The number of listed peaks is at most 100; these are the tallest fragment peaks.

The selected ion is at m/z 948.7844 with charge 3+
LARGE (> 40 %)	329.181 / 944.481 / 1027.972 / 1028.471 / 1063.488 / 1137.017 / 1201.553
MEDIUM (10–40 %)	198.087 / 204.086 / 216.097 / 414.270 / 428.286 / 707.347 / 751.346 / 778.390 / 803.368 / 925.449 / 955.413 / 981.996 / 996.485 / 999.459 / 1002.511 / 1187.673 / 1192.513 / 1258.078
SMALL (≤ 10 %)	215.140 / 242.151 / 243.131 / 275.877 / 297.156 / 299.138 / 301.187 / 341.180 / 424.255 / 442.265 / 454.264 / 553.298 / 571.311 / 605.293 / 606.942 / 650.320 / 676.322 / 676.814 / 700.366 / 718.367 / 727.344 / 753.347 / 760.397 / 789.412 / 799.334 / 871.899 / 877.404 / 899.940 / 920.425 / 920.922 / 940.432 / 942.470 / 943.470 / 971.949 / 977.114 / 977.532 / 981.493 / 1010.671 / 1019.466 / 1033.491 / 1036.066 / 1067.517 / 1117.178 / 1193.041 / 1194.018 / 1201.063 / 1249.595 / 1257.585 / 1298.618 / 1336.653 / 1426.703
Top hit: GSALLEFAGGTSFGSEHQAAFAGPSGAYR with an M+1 precursor
Probability: 90%
Mods: none
Molecular formula: C126H183N35O41
Intensity explained: 65%
Bond coverage: 15 of 28
Protein's organism: Homo sapiens
Residues whose order the peaks leave open: G1-A3, G10-T11, S12-F13, G14-Q18, P24-R29
Peak annotations: 198.087 (b3-H2O) | 215.140 (LE-CO internal) | 216.097 (b3) | 243.131 (LE internal) | 301.187 (a4) | 329.181 (b4) | 414.270 (a5) | 424.255 (b5-H2O) | 442.265 (b5) | 553.298 (b6-H2O) | 571.311 (b6) | 650.320 (y6) | 700.366 (b7-H2O) | 707.347 (y7) | 718.367 (b7) | 778.390 (y8) | 789.412 (b8) | 803.368 (y16^2) | 920.425 (y18^2) | 920.922 (y18^2 iso1) | 925.449 (y9) | 996.485 (y10) | 999.459 (y20^2) | 1019.466 (y21-NH3^2) | 1027.972 (y21^2) | 1028.471 (y21^2 iso1) | 1033.491 (b21^2) | 1063.488 (y22^2) | 1067.517 (y11) | 1137.017 (y23^2) | 1193.041 (y24-NH3^2) | 1201.553 (y24^2) | 1249.595 (y25-NH3^2) | 1258.078 (y25^2)

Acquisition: The sample was taken from Homo sapiens. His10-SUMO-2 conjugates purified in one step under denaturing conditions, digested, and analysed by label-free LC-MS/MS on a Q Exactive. The sample: strain: U2OS; treatment: untreated; time: 0 h; extract: His10-SUMO-2 conjugate purification (denaturing). Protease: trypsin. Fragment ions were generated by HCD.